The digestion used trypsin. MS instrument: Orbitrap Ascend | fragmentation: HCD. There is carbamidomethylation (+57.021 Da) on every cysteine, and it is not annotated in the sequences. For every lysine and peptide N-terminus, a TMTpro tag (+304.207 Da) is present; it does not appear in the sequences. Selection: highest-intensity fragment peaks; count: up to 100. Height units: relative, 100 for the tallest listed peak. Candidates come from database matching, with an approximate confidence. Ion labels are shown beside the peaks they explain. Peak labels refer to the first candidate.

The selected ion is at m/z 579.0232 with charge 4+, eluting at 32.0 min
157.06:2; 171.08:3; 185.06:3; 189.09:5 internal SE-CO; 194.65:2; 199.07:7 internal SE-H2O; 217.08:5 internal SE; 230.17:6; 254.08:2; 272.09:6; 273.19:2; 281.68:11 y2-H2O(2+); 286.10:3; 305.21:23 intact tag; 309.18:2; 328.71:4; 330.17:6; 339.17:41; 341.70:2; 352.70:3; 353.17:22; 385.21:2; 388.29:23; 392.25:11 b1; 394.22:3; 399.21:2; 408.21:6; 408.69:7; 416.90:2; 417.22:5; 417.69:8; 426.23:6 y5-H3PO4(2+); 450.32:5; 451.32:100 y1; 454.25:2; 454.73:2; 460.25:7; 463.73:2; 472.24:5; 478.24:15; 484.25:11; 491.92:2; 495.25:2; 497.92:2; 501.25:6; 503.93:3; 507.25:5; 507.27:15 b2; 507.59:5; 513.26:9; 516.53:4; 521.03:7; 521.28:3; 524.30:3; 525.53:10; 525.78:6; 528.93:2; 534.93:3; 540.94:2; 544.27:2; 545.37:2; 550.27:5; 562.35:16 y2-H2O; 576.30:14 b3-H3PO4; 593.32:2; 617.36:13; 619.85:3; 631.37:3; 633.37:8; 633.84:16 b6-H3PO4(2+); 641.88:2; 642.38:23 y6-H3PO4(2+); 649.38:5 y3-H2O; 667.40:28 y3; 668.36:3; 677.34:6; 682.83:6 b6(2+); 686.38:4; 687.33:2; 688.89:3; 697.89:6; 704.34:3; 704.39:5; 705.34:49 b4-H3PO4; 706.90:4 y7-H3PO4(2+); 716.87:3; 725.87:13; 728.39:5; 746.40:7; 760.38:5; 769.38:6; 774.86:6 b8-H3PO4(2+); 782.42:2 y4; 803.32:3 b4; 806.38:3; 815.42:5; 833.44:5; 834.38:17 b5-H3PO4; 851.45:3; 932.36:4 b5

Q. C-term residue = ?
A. K = lysine.

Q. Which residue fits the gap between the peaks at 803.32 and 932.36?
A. The distance between the peaks is 129.04, which fits the residue mass of glutamate (E), 129.04.

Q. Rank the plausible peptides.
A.
1) SDS(ph)EEKS(ph)DSEK, 98%

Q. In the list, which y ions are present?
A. y1, y3 and y4.

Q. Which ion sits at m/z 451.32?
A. m/z: 451.32 | Ion: y1 | Description: the last residue (K), charge 1+

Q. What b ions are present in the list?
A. b1, b2, b4, b5 and b6.

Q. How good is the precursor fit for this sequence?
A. m/z calculated: 579.0234. Resulting error: -0.3 ppm.